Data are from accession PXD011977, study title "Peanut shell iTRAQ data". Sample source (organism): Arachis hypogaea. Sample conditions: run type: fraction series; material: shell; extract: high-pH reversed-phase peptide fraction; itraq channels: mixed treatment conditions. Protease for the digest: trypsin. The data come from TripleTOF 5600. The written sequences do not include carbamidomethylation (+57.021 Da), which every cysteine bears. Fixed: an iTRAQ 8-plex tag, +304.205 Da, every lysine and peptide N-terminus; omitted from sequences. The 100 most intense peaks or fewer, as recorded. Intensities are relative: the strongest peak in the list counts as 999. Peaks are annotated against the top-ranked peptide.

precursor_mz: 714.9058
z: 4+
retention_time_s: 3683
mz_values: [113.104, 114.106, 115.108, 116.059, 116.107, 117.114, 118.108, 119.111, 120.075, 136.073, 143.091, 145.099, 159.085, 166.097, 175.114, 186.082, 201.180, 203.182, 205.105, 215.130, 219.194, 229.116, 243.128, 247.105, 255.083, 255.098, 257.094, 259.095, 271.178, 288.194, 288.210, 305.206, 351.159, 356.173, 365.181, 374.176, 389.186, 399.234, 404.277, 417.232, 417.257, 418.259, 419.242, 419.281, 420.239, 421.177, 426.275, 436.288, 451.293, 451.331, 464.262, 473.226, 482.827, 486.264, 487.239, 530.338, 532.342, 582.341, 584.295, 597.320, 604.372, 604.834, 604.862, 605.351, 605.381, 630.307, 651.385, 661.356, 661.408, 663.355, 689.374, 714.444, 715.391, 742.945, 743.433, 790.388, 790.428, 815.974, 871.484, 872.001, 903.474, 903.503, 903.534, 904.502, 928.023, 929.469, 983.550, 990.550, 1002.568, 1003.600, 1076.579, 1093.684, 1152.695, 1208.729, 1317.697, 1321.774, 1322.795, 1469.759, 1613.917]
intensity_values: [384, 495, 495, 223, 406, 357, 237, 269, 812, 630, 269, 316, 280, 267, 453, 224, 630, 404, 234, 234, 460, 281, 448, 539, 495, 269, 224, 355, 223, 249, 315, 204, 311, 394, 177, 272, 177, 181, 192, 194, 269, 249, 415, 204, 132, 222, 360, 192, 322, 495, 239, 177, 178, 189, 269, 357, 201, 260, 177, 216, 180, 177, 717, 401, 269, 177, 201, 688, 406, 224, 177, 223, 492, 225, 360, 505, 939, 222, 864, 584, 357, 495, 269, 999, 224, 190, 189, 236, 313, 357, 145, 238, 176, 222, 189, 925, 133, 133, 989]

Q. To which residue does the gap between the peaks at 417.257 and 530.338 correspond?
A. The observed gap, 113.081, agrees with the residue mass of leucine or isoleucine (L/I), 113.084.

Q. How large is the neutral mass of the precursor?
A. Neutral mass: 2855.594 Da; formula: (m/z − 1.00728) × 4.

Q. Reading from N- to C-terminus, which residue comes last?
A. Arginine, i.e. R.

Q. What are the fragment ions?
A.
| m/z | ion |
|---|---|
| 288.210 | y2+ |
| 417.257 | y3+ |
| 530.338 | y4+ |
| 790.428 | y6+ |
| 903.503 | y7+ |
| 1002.568 | y8+ |
| 426.275 | b2++ |
| 482.827 | b3++ |
| 1093.684 | b4+ |
| 1208.729 | b5+ |
| 604.862 | b5++ |
| 1321.774 | b6+ |
| 661.408 | b6++ |
| 742.945 | b7++ |
| 1613.917 | b8+ |
| 871.484 | b9++ |
| 928.023 | b10++ |
| 271.178 | y2-NH3+ |
| 399.234 | y3-H2O+ |
| 374.176 | int(LEM) |
| 421.177 | int(YEQ) |
| 136.073 | Imm-Y |
| 113.104 | reporter |
| 114.106 | reporter |
| 115.108 | reporter |
| 116.107 | reporter |
| 117.114 | reporter |
| 118.108 | reporter |
| 119.111 | reporter |

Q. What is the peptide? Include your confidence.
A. {"NKLEDLYEQIVLEMIELR": 0.99}